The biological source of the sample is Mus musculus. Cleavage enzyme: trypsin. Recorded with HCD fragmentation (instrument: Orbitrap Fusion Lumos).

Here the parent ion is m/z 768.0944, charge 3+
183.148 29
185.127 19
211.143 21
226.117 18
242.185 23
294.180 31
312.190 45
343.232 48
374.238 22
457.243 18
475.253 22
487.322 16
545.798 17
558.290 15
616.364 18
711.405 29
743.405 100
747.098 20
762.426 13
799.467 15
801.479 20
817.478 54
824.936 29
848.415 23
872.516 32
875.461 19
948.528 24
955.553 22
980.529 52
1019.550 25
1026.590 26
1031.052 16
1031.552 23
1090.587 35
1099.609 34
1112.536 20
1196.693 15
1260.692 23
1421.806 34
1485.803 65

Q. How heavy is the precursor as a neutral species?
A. Mass (neutral) 2301.261 Da, computed as (m/z − 1.00728) × 3.

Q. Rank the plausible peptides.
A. KLTPITYPQGLAM(+15.99)AK(+57.02)EIGAVK (confidence 90%)

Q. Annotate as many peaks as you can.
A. 743.405: y14^2, 1485.803: y14, 817.478: b7, 980.529: y18^2, 343.232: b3, 312.190: int(LTP), 1090.587: y10, 1099.609: b10, 1421.806: y14-CH4SO, 872.516: y8, 294.180: int(LTP-H2O), 711.405: y14-CH4SO^2, 824.936: y15^2, 183.148: int(PI-CO), 1026.590: y10-CH4SO, 1019.550: y9, 948.528: y18-CH4SO^2, 242.185: b2, 1031.552: y19^2+i, 1260.692: y12, 955.553: y9-CH4SO, 374.238: y4, 475.253: int(PITY), 211.143: int(PI), 801.479: y7, 185.127: int(LA), 875.461: y16^2, 226.117: int(PQ), 616.364: y6, 545.798: y10^2, 1031.052: y19^2, 487.322: y5, 1196.693: y12-CH4SO, 799.467: b7-H2O, 762.426: precursor-NH3^3

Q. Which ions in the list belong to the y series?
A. y4, y5, y6, y7, y8, y9, y10, y12, y14, y15, y16, y18 and y19.

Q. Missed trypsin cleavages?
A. Total missed: 1 (after K1).

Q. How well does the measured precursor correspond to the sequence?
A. Expected m/z 768.0995; deviation -6.6 ppm.